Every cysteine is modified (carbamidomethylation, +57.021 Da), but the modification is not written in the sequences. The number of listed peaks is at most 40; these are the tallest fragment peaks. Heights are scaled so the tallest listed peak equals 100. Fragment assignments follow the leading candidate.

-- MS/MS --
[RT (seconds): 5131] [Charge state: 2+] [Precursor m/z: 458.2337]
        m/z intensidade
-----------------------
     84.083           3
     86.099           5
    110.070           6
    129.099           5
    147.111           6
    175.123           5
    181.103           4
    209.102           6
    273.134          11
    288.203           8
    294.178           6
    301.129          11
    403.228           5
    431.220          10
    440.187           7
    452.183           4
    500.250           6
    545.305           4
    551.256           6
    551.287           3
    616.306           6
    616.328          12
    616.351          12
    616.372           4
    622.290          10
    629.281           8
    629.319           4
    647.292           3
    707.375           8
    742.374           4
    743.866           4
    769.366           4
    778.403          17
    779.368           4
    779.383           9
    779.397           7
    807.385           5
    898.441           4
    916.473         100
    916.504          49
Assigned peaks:
y1	147.111
y2	294.178
y6	707.375
y7	778.403
b2	209.102
b4	452.183
b5	551.256
b6	622.290
b7	769.366
immonium H	110.070
Candidate: HAENVAFK (0.90)
Modifications: none | Precursor error: -8.9 ppm | Protein match: Heme oxygenase HugZ (hugZ, O25087) | Measured neutral mass: 914.453 Da | Specificity: one end was not made by the enzyme

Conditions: The sample: organism: Helicobacter pylori. The proteins underwent trypsin digestion.